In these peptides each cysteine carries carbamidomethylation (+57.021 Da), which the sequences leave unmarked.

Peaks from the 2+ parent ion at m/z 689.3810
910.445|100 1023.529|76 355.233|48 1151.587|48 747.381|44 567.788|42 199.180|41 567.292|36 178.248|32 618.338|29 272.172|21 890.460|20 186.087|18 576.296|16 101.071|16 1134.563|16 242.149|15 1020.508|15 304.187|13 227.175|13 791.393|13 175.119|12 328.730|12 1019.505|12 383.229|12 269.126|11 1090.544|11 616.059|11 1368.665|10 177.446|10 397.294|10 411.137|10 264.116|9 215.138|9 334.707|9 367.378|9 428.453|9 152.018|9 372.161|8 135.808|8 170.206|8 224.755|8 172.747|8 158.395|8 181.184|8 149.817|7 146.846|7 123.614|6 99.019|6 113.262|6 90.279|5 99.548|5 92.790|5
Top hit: LLQLYESMKPR [0.99]
Chemical formula: C62H104N16O17S
Calculated mass: 1376.7486 Da
Precursor error: -0.8 ppm
Intensity explained: 60%
Backbone bonds with an ion: 7 of 10
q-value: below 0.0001
Source protein: UDP-3-O-acylglucosamine N-acyltransferase (lpxD, A0A2A6EGN5)
Taxon: Prevotella intermedia
Neutral mass: 1376.747 Da
Residues whose order the peaks leave open: S7-K9
Annotation:
175.119 y1
272.172 y2
618.338 y5
747.381 y6
910.445 y7
1023.529 y8
1151.587 y9
576.296 y9(2+)
227.175 b2
355.233 b3
1134.563 y9-NH3
567.292 y9-H2O(2+)
567.788 y9-NH3(2+)
199.180 a2
242.149 internal LQ
101.071 imm Q

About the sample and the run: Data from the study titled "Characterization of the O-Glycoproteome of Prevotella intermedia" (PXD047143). The sample originates from Prevotella intermedia ATCC 25611 = DSM 20706. Sample conditions: strain: ATCC 25611. Protease for the digest: trypsin. The data come from Orbitrap Fusion Lumos.